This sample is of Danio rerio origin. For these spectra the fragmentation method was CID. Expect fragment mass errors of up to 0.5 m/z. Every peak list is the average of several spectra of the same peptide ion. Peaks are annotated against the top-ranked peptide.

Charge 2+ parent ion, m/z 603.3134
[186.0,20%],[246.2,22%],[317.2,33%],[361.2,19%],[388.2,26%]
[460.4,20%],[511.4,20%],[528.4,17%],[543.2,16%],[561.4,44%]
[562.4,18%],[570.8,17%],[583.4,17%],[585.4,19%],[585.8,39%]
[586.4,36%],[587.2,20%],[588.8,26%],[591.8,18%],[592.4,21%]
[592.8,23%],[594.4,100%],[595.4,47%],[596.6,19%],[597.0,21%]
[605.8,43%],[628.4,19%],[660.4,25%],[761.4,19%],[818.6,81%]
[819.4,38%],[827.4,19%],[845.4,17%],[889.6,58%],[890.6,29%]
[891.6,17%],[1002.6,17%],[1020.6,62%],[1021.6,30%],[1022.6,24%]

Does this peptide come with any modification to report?
No, nothing to report.

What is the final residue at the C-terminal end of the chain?
That is lysine (K).

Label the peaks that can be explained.
246.2: y2 +VK; 361.2: y3 +D; 460.4: y4 +V; 561.4: y5 +T; 660.4: y6 +V; 761.4: y7 +T; 818.6: y8 +G; 889.6: y9 +A; 1020.6: y10 +M; 186.0: b2 +GQ; 317.2: b3 +M; 388.2: b4 +A; 845.4: b9; 1002.6: y10-H2O; 628.4: b7-NH3; 827.4: b9-H2O; 594.4: prec-H2O²⁺; 562.4: y5+i; 819.4: y8+i; 890.6: y9+i; 1021.6: y10+i

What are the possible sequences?
GQMAGTVTVDVK
Chance of being right: 99%

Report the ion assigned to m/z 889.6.
The signal at m/z 889.6 corresponds to y9, namely the last 9 residues (AGTVTVDVK), charge 1+.

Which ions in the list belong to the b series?
b2, b3, b4 and b9.

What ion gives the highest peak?
Ion: prec-H2O²⁺. m/z: 594.4. Corresponds to the whole peptide after loss of water.